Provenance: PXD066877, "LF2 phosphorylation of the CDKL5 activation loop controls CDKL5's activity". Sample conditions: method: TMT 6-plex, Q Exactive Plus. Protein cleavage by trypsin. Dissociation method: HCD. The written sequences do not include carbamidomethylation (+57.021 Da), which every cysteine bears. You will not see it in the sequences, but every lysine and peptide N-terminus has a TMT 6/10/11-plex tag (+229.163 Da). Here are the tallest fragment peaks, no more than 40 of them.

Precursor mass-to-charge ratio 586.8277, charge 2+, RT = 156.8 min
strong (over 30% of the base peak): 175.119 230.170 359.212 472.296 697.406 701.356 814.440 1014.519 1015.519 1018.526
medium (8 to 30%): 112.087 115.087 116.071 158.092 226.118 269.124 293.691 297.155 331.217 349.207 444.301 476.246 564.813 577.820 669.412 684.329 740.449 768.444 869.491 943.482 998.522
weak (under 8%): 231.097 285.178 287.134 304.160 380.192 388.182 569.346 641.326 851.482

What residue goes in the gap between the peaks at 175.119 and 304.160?
The residue matching the gap of 129.041 is glutamate (E), residue mass 129.043.

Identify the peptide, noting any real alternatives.
ELPQATER
Reliability: 0.99

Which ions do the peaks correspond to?
imm(R-NH3)	112.087
y1-NH3	158.092
y1	175.119
int PQ	226.118
intact tag	230.170
int TE	231.097
y2-NH3	287.134
int PQA	297.155
y2	304.160
a1	331.217
b1	359.212
y3-NH3	388.182
a2	444.301
b2	472.296
y4	476.246
b3	569.346
p-H2O++	577.820
a4	669.412
y6-NH3	684.329
b4	697.406
y6	701.356
a5	740.449
b5	768.444
y7	814.440
b6-H2O	851.482
b6	869.491

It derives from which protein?
Dynein alpha chain, flagellar outer arm (ODA11, Q39610), residues 1384 to 1391 (not unique: other genes encoding it, 1).

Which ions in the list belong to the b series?
b1, b2, b3, b4, b5 and b6.

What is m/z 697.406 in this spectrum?
m/z 697.406 corresponds to b4, i.e. the first 4 residues (ELPQ), charge 1+.